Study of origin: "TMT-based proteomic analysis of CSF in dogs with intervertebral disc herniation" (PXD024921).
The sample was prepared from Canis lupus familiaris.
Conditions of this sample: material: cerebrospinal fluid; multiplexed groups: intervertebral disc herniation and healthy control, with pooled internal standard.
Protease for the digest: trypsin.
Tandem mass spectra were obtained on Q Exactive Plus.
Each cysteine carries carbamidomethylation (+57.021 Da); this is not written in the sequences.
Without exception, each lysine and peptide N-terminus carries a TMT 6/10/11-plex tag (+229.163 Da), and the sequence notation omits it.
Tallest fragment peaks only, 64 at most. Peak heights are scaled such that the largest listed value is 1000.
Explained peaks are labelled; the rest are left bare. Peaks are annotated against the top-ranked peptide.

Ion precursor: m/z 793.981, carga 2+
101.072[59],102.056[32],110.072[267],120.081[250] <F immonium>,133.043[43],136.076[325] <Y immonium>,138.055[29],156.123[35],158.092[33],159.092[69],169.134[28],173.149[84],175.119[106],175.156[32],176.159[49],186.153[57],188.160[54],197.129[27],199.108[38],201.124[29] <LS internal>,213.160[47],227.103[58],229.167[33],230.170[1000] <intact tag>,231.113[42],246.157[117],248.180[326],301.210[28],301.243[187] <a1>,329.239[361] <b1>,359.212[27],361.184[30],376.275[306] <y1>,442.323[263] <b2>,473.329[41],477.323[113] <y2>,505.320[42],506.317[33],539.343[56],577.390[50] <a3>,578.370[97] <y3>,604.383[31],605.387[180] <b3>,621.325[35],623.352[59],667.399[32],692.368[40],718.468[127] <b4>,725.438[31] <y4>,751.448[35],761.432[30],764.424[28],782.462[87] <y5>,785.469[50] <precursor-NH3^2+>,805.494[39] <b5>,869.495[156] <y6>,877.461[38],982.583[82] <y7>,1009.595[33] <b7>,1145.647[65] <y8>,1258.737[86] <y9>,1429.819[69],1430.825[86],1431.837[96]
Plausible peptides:
  VLYLSGFTTK, probability 99%
Protein's organism: Canis lupus; Order taken from the database: none